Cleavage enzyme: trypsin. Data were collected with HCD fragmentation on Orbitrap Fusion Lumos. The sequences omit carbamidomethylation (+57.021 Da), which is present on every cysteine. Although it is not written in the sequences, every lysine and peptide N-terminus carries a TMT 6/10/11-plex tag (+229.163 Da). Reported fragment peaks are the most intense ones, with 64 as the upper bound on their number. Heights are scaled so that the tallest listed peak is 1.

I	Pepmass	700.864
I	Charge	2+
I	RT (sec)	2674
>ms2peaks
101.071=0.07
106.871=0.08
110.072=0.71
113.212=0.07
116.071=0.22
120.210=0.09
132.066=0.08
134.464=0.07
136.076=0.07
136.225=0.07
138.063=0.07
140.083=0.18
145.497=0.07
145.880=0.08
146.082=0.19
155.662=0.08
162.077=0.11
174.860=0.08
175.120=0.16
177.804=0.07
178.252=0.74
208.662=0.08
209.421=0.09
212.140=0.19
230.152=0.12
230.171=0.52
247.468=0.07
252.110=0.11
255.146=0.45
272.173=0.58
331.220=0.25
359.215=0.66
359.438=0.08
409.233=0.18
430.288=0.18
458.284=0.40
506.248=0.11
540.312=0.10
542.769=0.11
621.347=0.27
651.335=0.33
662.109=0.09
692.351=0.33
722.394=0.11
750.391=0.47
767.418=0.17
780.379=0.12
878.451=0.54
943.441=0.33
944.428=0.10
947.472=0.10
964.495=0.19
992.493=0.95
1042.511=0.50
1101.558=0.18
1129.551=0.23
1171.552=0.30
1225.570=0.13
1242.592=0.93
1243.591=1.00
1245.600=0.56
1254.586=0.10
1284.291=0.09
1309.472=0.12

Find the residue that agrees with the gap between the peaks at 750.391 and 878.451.
Between the peaks lies a gap of 128.060, matching glutamine (Q), for which the residue mass is 128.059.

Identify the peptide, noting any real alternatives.
EVYEQNHPR, confident

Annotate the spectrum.
101.07 -> Q immonium, 110.07 -> H immonium, 136.08 -> Y immonium, 175.12 -> y1, 230.17 -> intact tag, 252.11 -> int NH, 255.15 -> y2-NH3, 272.17 -> y2, 331.22 -> a1, 359.22 -> b1, 409.23 -> y3, 430.29 -> a2, 458.28 -> b2, 506.25 -> y4-NH3, 621.35 -> b3, 651.34 -> y5, 692.35 -> precursor-NH3 2+, 722.39 -> a4, 750.39 -> b4, 780.38 -> y6, 878.45 -> b5, 943.44 -> y7, 964.50 -> a6, 992.49 -> b6, 1042.51 -> y8, 1101.56 -> a7, 1129.55 -> b7

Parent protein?
Tyrosine recombinase XerC (xerC, B8FRH1), residues 286 to 294.

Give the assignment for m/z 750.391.
m/z 750.391 is b4: the first 4 residues (EVYE), charge 1+.